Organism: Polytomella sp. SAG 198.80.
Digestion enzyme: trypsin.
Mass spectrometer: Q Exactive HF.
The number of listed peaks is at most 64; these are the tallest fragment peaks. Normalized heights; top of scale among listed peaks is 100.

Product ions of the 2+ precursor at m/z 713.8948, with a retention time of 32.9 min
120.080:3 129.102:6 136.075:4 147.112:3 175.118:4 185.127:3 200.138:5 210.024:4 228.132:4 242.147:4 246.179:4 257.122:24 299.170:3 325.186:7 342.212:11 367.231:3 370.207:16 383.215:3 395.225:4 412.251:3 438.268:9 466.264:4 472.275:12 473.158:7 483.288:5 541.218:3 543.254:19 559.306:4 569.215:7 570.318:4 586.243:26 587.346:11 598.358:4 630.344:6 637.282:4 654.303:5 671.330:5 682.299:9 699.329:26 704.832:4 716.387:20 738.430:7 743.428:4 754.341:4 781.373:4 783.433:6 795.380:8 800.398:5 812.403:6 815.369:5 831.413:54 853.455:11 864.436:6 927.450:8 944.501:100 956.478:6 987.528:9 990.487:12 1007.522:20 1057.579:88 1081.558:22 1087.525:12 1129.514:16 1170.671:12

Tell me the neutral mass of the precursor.
Neutral mass = 2 × (m/z − 1.00728) = 1425.775 Da.

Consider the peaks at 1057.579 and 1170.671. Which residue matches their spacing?
The gap amounts to 113.092; the matching residue is leucine or isoleucine (L/I) at residue mass 113.084.

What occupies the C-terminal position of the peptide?
Lysine, K.

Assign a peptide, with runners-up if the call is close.
1) AANLLLDENNIVK (near certain, 99%)

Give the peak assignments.
129.102 is y1-H2O, 147.112 is y1, 200.138 is NL-CO internal, 228.132 is NL internal, 246.179 is y2, 257.122 is b3, 299.170 is ANL internal, 342.212 is a4, 370.207 is b4, 412.251 is ANLL internal, 466.264 is b5-NH3, 473.158 is DENN internal, 483.288 is b5, 570.318 is y5-NH3, 587.346 is y5, 716.387 is y6, 831.413 is y7, 944.501 is y8, 1057.579 is y9, 1170.671 is y10

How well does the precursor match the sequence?
-5.4 ppm, based on a calculated m/z of 713.8986.

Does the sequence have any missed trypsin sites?
No.

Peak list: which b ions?
b3, b4 and b5.

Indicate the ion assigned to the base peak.
m/z 944.501: y8, the last 8 residues (LDENNIVK), charge 1+.